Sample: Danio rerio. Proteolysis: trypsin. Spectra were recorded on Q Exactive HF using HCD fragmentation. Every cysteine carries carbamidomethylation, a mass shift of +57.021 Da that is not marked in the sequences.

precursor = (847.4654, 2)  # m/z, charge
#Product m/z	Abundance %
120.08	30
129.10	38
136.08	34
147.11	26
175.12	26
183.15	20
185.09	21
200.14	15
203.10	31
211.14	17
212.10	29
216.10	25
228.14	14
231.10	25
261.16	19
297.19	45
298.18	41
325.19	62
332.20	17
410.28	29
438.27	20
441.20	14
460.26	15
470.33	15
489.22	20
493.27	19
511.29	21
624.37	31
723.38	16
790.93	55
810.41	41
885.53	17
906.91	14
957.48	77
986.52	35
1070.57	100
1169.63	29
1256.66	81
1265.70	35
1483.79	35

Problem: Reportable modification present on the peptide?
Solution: No, none to report.

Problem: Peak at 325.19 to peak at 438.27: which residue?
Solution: The residue matching the gap of 113.08 is leucine or isoleucine (L/I), residue mass 113.08.

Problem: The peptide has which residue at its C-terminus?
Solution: R (arginine).

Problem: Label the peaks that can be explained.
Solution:
m/z 175.12: y(1)
m/z 723.38: y(6)
m/z 810.41: y(7)
m/z 957.48: y(8)
m/z 1070.57: y(9)
m/z 1169.63: y(10)
m/z 1256.66: y(11)
m/z 1483.79: y(14)
m/z 790.93: y(15) 2+
m/z 211.14: b(2)
m/z 325.19: b(4)
m/z 438.27: b(5)
m/z 624.37: b(7)
m/z 183.15: a(2)
m/z 297.19: a(4)
m/z 410.28: a(5)
m/z 212.10: int PGG
m/z 228.14: int GGI
m/z 261.16: int IF
m/z 511.29: int PGGISV
m/z 120.08: immonium F
m/z 136.08: immonium Y

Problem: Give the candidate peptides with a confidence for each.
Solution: IPGGISVIFSSYVAQR (firm, 99%)

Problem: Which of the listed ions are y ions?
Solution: y1, y6, y7, y8, y9, y10, y11, y14 and y15.

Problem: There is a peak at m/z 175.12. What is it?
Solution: m/z 175.12 is assigned as y(1), that is, the last residue (R), charge 1+.